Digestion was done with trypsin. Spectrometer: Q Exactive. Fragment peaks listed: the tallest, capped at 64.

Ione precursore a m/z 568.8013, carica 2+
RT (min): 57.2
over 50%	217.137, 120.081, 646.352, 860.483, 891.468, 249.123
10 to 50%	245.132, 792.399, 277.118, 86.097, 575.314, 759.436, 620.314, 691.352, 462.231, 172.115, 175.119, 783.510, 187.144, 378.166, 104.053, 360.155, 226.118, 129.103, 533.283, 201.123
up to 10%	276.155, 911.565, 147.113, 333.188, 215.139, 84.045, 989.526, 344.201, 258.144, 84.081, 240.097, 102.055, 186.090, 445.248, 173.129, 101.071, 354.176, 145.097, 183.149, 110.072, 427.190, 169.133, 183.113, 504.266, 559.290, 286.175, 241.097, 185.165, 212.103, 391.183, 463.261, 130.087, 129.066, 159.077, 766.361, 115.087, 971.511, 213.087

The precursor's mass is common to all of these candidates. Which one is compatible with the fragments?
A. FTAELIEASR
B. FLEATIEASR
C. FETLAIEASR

Option C. b and y ions matched in the spectrum: 6 for A, 5 for B and 10 for C.

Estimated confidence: 0.99
Assigned peaks: E-H2O immonium 84.045, L/I immonium 86.097, E immonium 102.055, F immonium 120.081, int. AS 159.077, y1 175.119, int. TL-CO 187.144, int. TL 215.139, a2 249.123, b2 277.118, int. TLA 286.175, y3 333.188, b3-H2O 360.155, b3 378.166, y4 462.231, y5 575.314, y6 646.352, y7 759.436, y8 860.483, y9-H2O 971.511, y9 989.526
Likely also present: MIVTASGGPFR (2+, m/z 568.30): b2 245.132, b3 344.201, b4 445.248, y5 533.283, y6 620.314, y7 691.352, y8 792.399, y9 891.468